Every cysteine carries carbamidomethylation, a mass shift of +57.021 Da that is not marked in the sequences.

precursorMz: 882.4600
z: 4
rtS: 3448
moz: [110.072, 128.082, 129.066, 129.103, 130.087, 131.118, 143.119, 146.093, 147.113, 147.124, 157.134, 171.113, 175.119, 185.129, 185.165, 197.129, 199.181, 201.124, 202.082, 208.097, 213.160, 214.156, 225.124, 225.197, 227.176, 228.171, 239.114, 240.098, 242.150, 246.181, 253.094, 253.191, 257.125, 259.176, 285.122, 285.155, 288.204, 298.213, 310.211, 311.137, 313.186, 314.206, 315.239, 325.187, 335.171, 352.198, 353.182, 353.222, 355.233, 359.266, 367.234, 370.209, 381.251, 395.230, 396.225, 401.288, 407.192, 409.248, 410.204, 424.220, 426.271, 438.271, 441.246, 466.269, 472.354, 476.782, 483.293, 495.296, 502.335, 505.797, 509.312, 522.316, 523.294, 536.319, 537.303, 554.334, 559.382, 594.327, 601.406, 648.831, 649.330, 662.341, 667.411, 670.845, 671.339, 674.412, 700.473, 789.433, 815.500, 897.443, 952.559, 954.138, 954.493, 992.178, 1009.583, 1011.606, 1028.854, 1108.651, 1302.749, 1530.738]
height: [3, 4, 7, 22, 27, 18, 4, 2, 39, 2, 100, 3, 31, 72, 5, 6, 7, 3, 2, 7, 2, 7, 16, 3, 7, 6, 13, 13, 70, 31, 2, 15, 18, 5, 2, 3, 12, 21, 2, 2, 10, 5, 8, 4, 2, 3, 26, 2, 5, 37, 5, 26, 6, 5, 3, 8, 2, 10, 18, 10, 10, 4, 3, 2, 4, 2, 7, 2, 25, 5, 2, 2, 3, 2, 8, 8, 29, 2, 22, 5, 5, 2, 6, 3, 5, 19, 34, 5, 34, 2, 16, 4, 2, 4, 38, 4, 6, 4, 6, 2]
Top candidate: (-17.03)-QQTSLDAGILITWTKGFKATDCVGHDVVTLLR
Match confidence: 90%
Calculated mass: 3525.8290 Da; Precursor mass error: -5.1 ppm; Cleavages seen: 12 of 31; Protein: Hexokinase-1 (HK1, P19367); Residues: 607-638; Protein's organism: Homo sapiens; Measured neutral mass: 3525.811 Da
Ion assignments:
110.07 immonium H
175.12 y1
240.10 b2
242.15 internal AGI
288.20 y2
314.21 internal VTL
355.23 internal AGIL
401.29 y3
476.78 y8++
502.34 y4
601.41 y5
700.47 y6
815.50 y7
897.44 b9
952.56 y8
1009.58 y9
1108.65 y10

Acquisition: The specimen is from Homo sapiens. Fragmentation was done with HCD.